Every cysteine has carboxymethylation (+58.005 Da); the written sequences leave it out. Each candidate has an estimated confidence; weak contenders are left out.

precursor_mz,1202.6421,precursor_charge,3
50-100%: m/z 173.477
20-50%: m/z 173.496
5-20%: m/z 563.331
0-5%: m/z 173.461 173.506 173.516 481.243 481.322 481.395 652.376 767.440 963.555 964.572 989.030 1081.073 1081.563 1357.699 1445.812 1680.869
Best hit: KPAAGLSAAPVPTAAAAPSPAGAPLLDFGNDFVPPPPR
Match probability: 60%
Neutral mass: 3604.904 Da
Assigned peaks:
563.331: y5+
652.376: b15++
767.440: b9+
963.555: b11+
989.030: y19++
1081.073: y21++
1445.812: b17+
1680.869: y15+

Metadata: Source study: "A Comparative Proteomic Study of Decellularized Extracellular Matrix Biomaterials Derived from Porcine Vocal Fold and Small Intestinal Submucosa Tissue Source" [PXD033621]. The sample was obtained from Sus scrofa. Sample conditions: material: vocal fold; treatment: native (not decellularized). The enzyme used for digestion was trypsin. These spectra were measured on Orbitrap Fusion.